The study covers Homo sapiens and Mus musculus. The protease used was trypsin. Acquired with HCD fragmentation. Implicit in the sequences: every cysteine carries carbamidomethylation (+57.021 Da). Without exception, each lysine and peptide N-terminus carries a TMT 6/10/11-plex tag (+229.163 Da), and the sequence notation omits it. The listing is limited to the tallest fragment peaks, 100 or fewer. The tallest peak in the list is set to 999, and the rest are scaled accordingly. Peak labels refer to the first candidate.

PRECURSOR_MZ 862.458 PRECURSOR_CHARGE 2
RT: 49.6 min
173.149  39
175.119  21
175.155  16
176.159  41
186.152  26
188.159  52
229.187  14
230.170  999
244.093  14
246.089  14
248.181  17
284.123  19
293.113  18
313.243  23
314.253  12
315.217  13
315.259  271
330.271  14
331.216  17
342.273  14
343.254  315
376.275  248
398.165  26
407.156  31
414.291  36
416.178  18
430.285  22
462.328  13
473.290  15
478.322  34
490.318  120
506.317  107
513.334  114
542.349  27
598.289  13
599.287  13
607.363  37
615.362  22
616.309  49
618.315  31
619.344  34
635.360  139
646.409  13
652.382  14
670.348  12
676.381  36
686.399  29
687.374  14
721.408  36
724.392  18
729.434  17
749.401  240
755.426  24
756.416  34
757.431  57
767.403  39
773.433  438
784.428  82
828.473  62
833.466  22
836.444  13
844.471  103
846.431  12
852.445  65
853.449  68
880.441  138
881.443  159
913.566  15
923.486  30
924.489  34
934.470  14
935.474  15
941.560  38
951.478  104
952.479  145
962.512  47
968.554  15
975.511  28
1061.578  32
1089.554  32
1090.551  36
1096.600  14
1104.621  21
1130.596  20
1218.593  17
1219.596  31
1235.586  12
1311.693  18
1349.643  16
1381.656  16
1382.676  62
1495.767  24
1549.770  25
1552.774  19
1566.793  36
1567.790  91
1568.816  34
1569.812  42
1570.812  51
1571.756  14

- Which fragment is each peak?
  376.275 y1
490.318 y2
676.381 y4
773.433 y5
844.471 y6
975.511 y7
1089.554 y8
1218.593 y9
1381.656 y10
343.254 b1
506.317 b2
635.360 b3
749.401 b4
880.441 b5
951.478 b6
473.290 y2-NH3
755.426 y5-H2O
315.259 a1
478.322 a2
607.363 a3
721.408 a4
852.445 a5
923.486 a6
853.449 parent-H2O++
244.093 EN internal
246.089 NM internal
284.123 PGE internal
293.113 YE internal
398.165 PGEN internal
407.156 YEN internal
230.170 intact tag
924.489 a6 isotope
1090.551 y8 isotope

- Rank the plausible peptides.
  IYENMAPGENK
Confidence: 0.99
Other candidates: -

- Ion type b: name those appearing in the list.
  b1, b2, b3, b4, b5 and b6.

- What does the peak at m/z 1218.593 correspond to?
  Peak m/z 1218.593 -> y9: the last 9 residues (ENMAPGENK), charge 1+.

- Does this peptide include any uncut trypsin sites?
  There are none.